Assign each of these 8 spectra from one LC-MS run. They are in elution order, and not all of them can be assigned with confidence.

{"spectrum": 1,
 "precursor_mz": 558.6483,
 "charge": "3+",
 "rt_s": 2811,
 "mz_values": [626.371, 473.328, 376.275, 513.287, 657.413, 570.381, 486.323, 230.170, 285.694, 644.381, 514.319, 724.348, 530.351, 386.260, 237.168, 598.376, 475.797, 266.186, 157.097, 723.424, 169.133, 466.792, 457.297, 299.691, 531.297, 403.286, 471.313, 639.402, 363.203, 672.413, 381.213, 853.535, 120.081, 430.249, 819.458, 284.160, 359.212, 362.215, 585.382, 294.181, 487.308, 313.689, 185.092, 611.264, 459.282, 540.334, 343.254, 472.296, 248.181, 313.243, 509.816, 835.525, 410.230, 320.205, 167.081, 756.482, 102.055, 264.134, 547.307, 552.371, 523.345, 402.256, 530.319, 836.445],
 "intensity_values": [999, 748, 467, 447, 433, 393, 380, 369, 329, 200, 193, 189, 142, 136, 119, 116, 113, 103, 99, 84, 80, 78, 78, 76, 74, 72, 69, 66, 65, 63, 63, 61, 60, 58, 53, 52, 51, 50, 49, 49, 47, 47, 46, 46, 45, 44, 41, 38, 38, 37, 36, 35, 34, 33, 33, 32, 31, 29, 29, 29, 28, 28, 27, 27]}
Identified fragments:
- y1, 376.275
- y2, 473.328
- y2 2+, 237.168
- y3, 570.381
- y3 2+, 285.694
- y4, 657.413
- y5, 756.482
- y6, 853.535
- y7 2+, 475.797
- b1, 359.212
- b2, 430.249
- b3, 611.264
- b4, 724.348
- y3-H2O, 552.371
- y4-H2O, 639.402
- y4-H2O 2+, 320.205
- y6-H2O, 835.525
- y7-H2O 2+, 466.792
- b3-H3PO4, 513.287
- b4-H3PO4, 626.371
- b5-H3PO4, 723.424
- a2, 402.256
- int SP-CO, 157.097
- int SP-H2O, 167.081
- int SP, 185.092
- int PVS, 284.160
- int PPV, 294.181
- int PPVS, 381.213
- immonium E, 102.055
- cleaved tag, 230.170
Candidate: [+229.1629]-EAT[+79.9663]LPPVSPPK[+229.1629]
Est. probability: 99%
Elemental formula: C68[13C]8H127N14[15N]2O23P
Precursor error: +1.4 ppm
Protein's organism: Mus musculus
Residues the ladder does not order: none

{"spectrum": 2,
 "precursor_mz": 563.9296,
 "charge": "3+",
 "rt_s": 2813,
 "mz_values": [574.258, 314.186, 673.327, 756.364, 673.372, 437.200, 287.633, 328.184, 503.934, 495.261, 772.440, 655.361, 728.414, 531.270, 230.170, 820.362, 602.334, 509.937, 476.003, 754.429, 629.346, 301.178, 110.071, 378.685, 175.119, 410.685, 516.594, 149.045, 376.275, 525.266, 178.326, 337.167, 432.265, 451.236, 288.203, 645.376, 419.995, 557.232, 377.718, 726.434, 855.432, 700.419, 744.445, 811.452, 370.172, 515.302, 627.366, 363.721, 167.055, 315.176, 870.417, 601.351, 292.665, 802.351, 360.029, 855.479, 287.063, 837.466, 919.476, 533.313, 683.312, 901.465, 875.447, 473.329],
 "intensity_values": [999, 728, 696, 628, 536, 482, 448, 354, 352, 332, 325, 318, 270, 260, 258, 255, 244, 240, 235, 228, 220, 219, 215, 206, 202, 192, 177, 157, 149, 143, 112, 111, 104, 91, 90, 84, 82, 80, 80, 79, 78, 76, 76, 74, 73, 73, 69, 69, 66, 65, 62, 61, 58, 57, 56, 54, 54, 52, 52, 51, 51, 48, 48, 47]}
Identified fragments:
- y1, 175.119
- y2, 288.203
- y3, 437.200
- y4, 574.258
- y4 2+, 287.633
- y5, 673.327
- y5 2+, 337.167
- y6, 820.362
- y6 2+, 410.685
- b2, 432.265
- b3, 533.313
- b6, 870.417
- y4-NH3, 557.232
- y6-CH4SO, 756.364
- y6-CH4SO 2+, 378.685
- y7-CH4SO, 855.432
- b3-H2O, 515.302
- b4-H3PO4, 602.334
- b5-H3PO4, 673.372
- b6-H3PO4, 772.440
- b7-H3PO4, 919.476
- prec-H3PO4 3+, 531.270
- int HC[+45.9877], 287.063
- immonium H, 110.071
- cleaved tag, 230.170
Candidate: [+229.1629]-TTTS[+79.9663]AVM[+15.9949]VHC[+45.9877]LR
Est. probability: 95%
Elemental formula: C63[13C]4H118N18[15N]O23PS3
Precursor error: +1.0 ppm
Protein's organism: Mus musculus
Residues the ladder does not order: T1-T2, S4-V6

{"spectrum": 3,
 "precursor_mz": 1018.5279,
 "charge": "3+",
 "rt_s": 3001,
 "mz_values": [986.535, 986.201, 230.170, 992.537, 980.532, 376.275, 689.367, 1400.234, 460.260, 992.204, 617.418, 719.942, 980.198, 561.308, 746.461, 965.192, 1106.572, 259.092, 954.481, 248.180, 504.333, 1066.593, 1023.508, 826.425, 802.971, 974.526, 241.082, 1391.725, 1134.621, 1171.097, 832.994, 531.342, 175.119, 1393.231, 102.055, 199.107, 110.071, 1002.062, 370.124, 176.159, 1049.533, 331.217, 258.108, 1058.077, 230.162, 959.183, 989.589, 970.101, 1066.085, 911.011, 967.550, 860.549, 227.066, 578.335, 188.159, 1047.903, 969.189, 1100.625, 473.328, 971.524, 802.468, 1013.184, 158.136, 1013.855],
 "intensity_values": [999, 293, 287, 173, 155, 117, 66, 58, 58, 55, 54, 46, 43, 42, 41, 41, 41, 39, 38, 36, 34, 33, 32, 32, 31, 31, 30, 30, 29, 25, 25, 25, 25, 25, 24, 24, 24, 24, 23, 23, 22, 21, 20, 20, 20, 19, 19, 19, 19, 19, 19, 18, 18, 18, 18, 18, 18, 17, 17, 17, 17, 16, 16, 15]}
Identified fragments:
- y1, 376.275
- y2, 504.333
- y3, 617.418
- y4, 746.461
- y9 2+, 802.468
- b1, 331.217
- b2, 460.260
- b3, 561.308
- b4, 689.367
- b5, 826.425
- b6, 954.481
- b7-H3PO4, 1023.508
- immonium E, 102.055
- immonium H, 110.071
- cleaved tag, 230.170
- y9 2+ 13C, 802.971
Candidate: [+229.1629]-TETQHQS[+79.9663]LSEK[+229.1629]EEEIELQK[+229.1629]
Est. probability: 65%
Other candidates: [+229.1629]-TETQHQSLS[+79.9663]EK[+229.1629]EEEIELQK[+229.1629] (30%)
The doubt is over which residue is modified.
Protein's organism: Mus musculus

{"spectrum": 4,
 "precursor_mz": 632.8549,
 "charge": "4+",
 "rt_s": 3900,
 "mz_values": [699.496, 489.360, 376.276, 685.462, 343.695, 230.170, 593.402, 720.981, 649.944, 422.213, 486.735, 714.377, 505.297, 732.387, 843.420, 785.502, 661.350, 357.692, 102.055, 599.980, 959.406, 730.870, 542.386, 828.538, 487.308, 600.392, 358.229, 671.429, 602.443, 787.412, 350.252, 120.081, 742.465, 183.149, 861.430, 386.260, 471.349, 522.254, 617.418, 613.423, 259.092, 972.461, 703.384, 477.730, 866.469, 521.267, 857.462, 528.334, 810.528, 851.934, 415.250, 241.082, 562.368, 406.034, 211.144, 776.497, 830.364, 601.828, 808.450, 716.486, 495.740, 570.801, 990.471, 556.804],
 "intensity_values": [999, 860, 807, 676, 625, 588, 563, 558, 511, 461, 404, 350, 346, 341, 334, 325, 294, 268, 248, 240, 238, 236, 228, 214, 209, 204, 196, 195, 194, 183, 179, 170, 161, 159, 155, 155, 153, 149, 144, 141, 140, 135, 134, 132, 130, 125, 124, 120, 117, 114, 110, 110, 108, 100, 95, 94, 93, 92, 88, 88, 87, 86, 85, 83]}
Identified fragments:
- y1, 376.276
- y2, 489.360
- y3, 602.443
- y4, 699.496
- y4 2+, 350.252
- y5, 828.538
- y6 2+, 593.402
- y7 2+, 649.944
- y8 2+, 685.462
- y9 2+, 720.981
- y10 2+, 785.502
- b1, 358.229
- b2, 505.297
- b5, 830.364
- b6, 959.406
- y2-H2O, 471.349
- y5-H2O, 810.528
- y10-H2O 2+, 776.497
- b4-H3PO4, 661.350
- b5-H3PO4, 732.387
- b6-H3PO4, 861.430
- b7-H3PO4, 990.471
- b12-H3PO4 2+, 866.469
- int PI-CO, 183.149
- int PI, 211.144
- int EE-H2O, 241.082
- int EE, 259.092
- int K[+229.1629]E, 487.308
- int ALK[+229.1629], 542.386
- int LK[+229.1629]E, 600.392
- int AALK[+229.1629], 613.423
- int ALK[+229.1629]E, 671.429
- immonium E, 102.055
- immonium F, 120.081
- cleaved tag, 230.170
Candidate: [+229.1629]-QFS[+79.9663]SAEEAALK[+229.1629]EPIIK[+229.1629]
Est. probability: 75%
Other candidates: [+229.1629]-QFSS[+79.9663]AEEAALK[+229.1629]EPIIK[+229.1629] (25%)
The doubt is over which residue is modified.
Protein's organism: Mus musculus

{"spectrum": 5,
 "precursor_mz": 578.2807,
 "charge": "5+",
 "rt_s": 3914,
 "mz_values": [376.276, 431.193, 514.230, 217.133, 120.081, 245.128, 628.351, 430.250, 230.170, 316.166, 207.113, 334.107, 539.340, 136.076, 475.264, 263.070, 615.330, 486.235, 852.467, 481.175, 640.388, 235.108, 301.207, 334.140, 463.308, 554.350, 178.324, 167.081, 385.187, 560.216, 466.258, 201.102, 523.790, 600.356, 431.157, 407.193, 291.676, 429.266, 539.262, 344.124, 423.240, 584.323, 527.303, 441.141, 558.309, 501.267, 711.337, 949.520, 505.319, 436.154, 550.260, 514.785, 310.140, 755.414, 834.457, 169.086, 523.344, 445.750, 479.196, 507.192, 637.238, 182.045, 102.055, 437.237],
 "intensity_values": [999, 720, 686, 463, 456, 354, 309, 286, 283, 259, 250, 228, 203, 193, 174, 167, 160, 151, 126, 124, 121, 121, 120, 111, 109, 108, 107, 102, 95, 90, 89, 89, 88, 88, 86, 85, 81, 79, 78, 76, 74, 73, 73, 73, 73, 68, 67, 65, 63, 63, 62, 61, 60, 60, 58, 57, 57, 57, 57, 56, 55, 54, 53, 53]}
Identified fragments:
- y1, 376.276
- y2, 539.340
- y3, 640.388
- y4, 755.414
- y5, 852.467
- y6, 949.520
- y6 2+, 475.264
- y7 2+, 523.790
- b1, 301.207
- b2, 430.250
- b3, 527.303
- b4, 628.351
- y5-H2O, 834.457
- y6-H2O 2+, 466.258
- y7-H2O 2+, 514.785
- a4, 600.356
- int PPD, 310.140
- int PFA, 316.166
- int ADM[+15.9949], 334.107
- int FAD, 334.140
- int PPPD, 407.193
- int ADM[+15.9949]P, 431.157
- int PFAD, 431.193
- int FADM[+15.9949], 481.175
- int PTPS[+79.9663]P, 560.216
- int PS[+79.9663]PQF, 637.238
- immonium E, 102.055
- immonium F, 120.081
- immonium Y, 136.076
- cleaved tag, 230.170
Candidate: [+229.1629]-AEPTPS[+79.9663]PQFPFADM[+15.9949]PPPDTYK[+229.1629]
Est. probability: 98%
Elemental formula: C124[13C]8H194N25[15N]2O41PS
Precursor error: +2.7 ppm
Protein's organism: Mus musculus
Residues the ladder does not order: P5-M14

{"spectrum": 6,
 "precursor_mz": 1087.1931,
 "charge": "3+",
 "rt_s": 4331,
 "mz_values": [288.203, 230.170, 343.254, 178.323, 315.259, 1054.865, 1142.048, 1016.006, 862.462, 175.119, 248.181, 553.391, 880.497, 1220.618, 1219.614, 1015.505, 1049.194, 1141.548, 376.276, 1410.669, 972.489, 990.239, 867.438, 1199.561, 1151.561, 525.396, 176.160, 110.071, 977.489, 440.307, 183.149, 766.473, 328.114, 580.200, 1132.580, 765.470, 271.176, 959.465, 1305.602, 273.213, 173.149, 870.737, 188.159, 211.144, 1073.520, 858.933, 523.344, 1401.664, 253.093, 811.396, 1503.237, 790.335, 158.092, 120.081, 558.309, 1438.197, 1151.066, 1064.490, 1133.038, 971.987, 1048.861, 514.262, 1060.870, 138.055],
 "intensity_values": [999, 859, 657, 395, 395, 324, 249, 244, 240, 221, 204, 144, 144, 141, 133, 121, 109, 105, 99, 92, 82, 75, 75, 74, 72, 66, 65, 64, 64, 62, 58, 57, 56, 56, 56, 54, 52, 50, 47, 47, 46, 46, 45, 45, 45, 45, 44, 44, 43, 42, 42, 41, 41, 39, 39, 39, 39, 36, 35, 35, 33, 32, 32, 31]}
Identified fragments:
- y1, 175.119
- y2, 288.203
- y8, 862.462
- y9, 977.489
- y11, 1219.614
- y18 2+, 1064.490
- b1, 343.254
- b2, 440.307
- b3, 553.391
- b5, 765.470
- b6, 880.497
- b8, 1132.580
- b17 2+, 1142.048
- b18 2+, 1199.561
- y1-NH3, 158.092
- y2-NH3, 271.176
- y18-H3PO4 2+, 1015.505
- y20-H3PO4 2+, 1141.548
- b15-H3PO4 2+, 971.987
- b17-H2O 2+, 1133.038
- a1, 315.259
- a3, 525.396
- int PL-CO, 183.149
- int PL, 211.144
- int DH, 253.093
- int PDD, 328.114
- int DREL, 514.262
- int PDDHD, 580.200
- immonium H, 110.071
- cleaved tag, 230.170
- y18-H3PO4 2+ 13C, 1016.006
- y11 13C, 1220.618
Candidate: [+229.1629]-LPLPDDHDLS[+79.9663]DRELDLEDSTALSDLR
Est. probability: 90%
Elemental formula: C132[13C]4H221N35[15N]O54P
Precursor error: +2.4 ppm
Residues the ladder does not order: P4-D5, H7-D8, L9-D15, L16-E17, S19-D24

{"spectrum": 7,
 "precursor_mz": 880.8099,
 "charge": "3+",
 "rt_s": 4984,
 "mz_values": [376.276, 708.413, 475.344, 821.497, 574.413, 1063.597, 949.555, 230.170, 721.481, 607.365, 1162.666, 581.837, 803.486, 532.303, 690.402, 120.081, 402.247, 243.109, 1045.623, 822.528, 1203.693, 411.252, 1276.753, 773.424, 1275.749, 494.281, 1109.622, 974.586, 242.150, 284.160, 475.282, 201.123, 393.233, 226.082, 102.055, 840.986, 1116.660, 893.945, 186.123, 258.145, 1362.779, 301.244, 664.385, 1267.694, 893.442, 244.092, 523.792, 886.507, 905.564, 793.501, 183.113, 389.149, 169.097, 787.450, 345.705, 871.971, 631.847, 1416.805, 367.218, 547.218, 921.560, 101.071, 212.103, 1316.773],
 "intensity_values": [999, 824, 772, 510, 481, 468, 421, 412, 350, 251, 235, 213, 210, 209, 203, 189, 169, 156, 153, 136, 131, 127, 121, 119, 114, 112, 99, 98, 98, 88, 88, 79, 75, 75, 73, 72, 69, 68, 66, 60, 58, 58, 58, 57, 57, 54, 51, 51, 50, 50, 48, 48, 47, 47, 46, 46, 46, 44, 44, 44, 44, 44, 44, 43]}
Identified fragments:
- y1, 376.276
- y2, 475.344
- y3, 574.413
- y4, 721.481
- y5, 822.528
- b1, 393.233
- b2, 494.281
- b3, 607.365
- b4, 708.413
- b5, 821.497
- b6, 949.555
- b7, 1063.597
- b8, 1162.666
- b9, 1275.749
- b10, 1362.779
- y6-CH4SO, 905.564
- y8-H3PO4, 1109.622
- y10-H3PO4, 1267.694
- b4-H2O, 690.402
- b5-H2O, 803.486
- b11-NH3, 1416.805
- a5, 793.501
- a6, 921.560
- int LS-H2O, 183.113
- int LS, 201.123
- int IQ, 242.150
- int QN, 243.109
- immonium Q, 101.071
- immonium F, 120.081
- cleaved tag, 230.170
- b9 13C, 1276.753
Candidate: [+229.1629]-YTLTIQNVLSAAS[+79.9663]M[+15.9949]TFVVK[+229.1629]
Est. probability: 95%
Elemental formula: C111[13C]8H197N24[15N]2O36PS
Precursor error: +1.0 ppm
Protein's organism: Mus musculus
Residues the ladder does not order: A11-M14

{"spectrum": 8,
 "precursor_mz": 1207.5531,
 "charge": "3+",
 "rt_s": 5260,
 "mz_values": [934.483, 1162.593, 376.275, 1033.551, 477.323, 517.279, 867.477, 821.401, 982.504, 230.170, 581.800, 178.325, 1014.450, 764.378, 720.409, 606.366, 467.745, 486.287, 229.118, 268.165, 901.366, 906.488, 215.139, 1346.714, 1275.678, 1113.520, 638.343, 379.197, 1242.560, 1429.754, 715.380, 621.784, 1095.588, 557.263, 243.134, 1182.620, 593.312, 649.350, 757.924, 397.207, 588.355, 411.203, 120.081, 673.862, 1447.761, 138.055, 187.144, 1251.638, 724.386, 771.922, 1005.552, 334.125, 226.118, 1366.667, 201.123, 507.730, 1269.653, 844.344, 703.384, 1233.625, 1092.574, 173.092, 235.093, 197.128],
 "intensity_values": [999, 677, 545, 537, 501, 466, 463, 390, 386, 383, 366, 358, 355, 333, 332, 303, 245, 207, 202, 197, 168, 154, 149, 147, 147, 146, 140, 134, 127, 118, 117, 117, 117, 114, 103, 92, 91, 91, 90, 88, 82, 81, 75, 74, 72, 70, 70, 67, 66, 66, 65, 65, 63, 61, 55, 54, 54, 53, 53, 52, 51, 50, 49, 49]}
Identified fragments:
- y1, 376.275
- y2, 477.323
- y3, 606.366
- y4, 720.409
- y5, 867.477
- y6, 982.504
- y7, 1095.588
- y8, 1182.620
- b3, 486.287
- b4, 649.350
- b5, 764.378
- b6, 821.401
- b7, 934.483
- b8, 1033.551
- b9, 1162.593
- b10, 1275.678
- b11, 1346.714
- b12, 1447.761
- y3-H2O, 588.355
- y4-NH3, 703.384
- y9-H3PO4, 1251.638
- y10-H3PO4, 1366.667
- b12-H2O, 1429.754
- a7, 906.488
- a8, 1005.552
- int AT, 173.092
- int TI-CO, 187.144
- int TI-H2O, 197.128
- int SL, 201.123
- int TI, 215.139
- int VE, 229.118
- int EL, 243.134
- int IC[+45.9877]A, 334.125
- immonium F, 120.081
- cleaved tag, 230.170
Candidate: [+229.1629]-AGQYDGLVELATIC[+45.9877]ALC[+45.9877]NDS[+79.9663]SLDFNETK[+229.1629]
Est. probability: 80%
Other candidates: [+229.1629]-AGQYDGLVELAT[+79.9663]IC[+45.9877]ALC[+45.9877]NDSSLDFNETK[+229.1629] (10%); [+229.1629]-AGQYDGLVELATIC[+45.9877]ALC[+45.9877]NDSS[+79.9663]LDFNETK[+229.1629] (5%)
The doubt is over which residue is modified.
Protein's organism: Mus musculus

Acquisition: The sample was obtained from Mus musculus. Tissue proteins extracted, trypsin digested, TMT 10-plex labeled and pooled; acetyl-lysine immunoaffinity enrichment, then TiO2 phosphopeptide enrichment of flow-through; 2D nanoLC-MS/MS on Dionex UltiMate 3000 with Orbitrap Fusion Lumos, MS2 quantification. The protein sample was treated with trypsin for digestion. Mass spectrometer: Orbitrap Fusion Lumos.